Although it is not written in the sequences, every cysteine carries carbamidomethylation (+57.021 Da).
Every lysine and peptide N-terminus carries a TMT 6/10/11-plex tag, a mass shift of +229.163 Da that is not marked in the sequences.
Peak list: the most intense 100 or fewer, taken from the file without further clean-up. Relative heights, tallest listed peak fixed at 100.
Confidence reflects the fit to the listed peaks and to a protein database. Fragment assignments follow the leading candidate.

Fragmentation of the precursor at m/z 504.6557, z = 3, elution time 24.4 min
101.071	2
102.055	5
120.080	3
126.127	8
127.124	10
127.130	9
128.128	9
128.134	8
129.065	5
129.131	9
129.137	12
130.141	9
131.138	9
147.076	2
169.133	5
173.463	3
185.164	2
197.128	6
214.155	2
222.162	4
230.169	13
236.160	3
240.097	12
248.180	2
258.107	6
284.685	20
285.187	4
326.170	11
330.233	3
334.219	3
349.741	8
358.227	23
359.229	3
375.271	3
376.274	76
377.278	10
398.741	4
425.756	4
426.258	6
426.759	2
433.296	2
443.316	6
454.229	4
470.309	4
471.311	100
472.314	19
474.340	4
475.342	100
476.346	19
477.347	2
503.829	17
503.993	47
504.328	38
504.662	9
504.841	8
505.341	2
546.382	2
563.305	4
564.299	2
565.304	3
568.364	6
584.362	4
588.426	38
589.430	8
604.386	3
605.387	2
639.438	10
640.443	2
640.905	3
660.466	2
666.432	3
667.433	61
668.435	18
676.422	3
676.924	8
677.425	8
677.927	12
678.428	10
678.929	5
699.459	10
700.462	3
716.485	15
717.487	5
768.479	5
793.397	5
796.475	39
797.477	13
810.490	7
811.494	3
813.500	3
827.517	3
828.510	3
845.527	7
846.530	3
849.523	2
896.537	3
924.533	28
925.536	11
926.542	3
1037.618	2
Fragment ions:
y(1) +K	376.274
y(2) +V	475.342
y(3) +L	588.426
y(4) +Q	716.485
y(5) +E	845.527
b(1) +Q	358.227
b(2) +I	471.311
b(3) +P	568.364
b(4) +V	667.433
b(5) +E	796.475
b(6) +Q	924.533
b(7) +L	1037.618
y(4)-NH3	699.459
y(5)-H2O	827.517
a(1)	330.233
a(2)	443.316
a(4)	639.438
a(5)	768.479
a(6)	896.537
internal-PV-CO	169.133
internal-PV	197.128
internal-EQ-H2O	240.097
internal-EQ	258.107
internal-PVE	326.170
internal-PVEQ	454.229
immonium Q	101.071
immonium E	102.055
whole tag	230.169
tag reporter	126.127
tag reporter	127.124
tag reporter	127.130
tag reporter	128.128
tag reporter	128.134
tag reporter	129.131
tag reporter	129.137
tag reporter	130.141
tag reporter	131.138
b(1)+i	359.229
y(1)+i	377.278
b(2)+i	472.314
y(2)+i	476.346
y(2)+2i	477.347
y(3)+i	589.430
a(4)+i	640.443
b(4)+i	668.435
y(4)-NH3+i	700.462
y(4)+i	717.487
b(5)+i	797.477
y(5)+i	846.530
b(6)+i	925.536
b(6)+2i	926.542
First choice: QIPVEQLVK (near certain)
PTMs: only the fixed ones
Elemental formula: C64[13C]8H124N14[15N]2O18
Calculated monoisotopic mass: 1510.9489 Da
Precursor error: -2.4 ppm
Share of listed intensity explained: 72%
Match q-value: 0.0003
Protein's organism: Chaetomium thermophilum
Measured neutral mass: 1510.945 Da
Residues the ladder does not order: none

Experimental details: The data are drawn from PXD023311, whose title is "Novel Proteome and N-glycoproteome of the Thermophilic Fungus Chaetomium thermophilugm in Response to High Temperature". Material from Thermochaetoides thermophila was analysed. Conditions of this sample: strain: CGMCC 3.17990; material: mycelium; medium: CCM medium; time: 3 days growth; temperature: 30, 50 and 55 °C mixed in one TMT set; fraction: 11. Digestion enzyme: trypsin. Spectra from Q Exactive Plus, fragmentation method HCD.